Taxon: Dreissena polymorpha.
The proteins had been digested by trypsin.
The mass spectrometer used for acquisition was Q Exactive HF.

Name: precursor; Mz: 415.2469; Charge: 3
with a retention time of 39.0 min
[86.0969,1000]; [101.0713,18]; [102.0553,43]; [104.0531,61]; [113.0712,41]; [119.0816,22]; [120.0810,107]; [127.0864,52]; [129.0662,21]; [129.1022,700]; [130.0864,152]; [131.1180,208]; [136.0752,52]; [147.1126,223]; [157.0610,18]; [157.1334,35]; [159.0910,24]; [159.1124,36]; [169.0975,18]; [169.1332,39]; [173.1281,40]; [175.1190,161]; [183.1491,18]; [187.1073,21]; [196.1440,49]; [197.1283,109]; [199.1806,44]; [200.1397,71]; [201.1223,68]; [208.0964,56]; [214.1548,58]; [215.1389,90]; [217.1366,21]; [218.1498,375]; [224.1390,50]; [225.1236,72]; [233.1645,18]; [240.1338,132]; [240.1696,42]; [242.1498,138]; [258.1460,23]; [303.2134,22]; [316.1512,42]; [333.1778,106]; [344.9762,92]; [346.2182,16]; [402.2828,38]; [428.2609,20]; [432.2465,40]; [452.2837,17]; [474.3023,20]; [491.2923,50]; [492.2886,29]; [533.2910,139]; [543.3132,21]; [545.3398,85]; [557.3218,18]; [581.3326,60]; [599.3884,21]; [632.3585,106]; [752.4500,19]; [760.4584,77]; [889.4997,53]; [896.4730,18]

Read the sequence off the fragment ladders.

The neutral mass calculated from the precursor m/z 415.2469 and charge 3+ is 1242.719 Da.

y series, C-terminal residue first, counted from water plus a proton (19.018):
y1 147.1126: +128.0948 = K
y2 218.1498: +71.0372 = A
y3 333.1778: +115.0280 = D
y4 432.2465: +99.0687 = V
y5 533.2910: +101.0445 = T
y6 632.3585: +99.0675 = V
y7 760.4584: +128.0999 = K
y8 889.4997: +129.0413 = E
The whole peptide (MH+) lies 354.23 above the last y ion, matching an unresolved gap

So far the sequence reads [gap 354.23]EKVTVDAK, with masses in place of the unread parts.

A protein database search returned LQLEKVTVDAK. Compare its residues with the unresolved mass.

LQL weighs 354.227, for the gap of 354.23.
Calculated mass 1242.718 Da; observed 1242.719 Da.

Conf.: 99%
Interpreted peaks: 86.0969 immonium L/I | 129.1022 y1-H2O | 218.1498 y2 | 147.1126 y1 | 130.0864 y1-NH3 | 533.2910 y5 | 242.1498 b2 | 333.1778 y3 | 632.3585 y6 | 760.4584 y7 | 225.1236 b2-NH3 | 200.1397 y2-H2O | 201.1223 y2-NH3 | 214.1548 a2 | 889.4997 y8 | 224.1390 b2-H2O | 102.0553 immonium E | 316.1512 y3-NH3 | 432.2465 y4 | 258.1460 y5-H2O++ | 557.3218 y10-NH3++ | 101.0713 immonium Q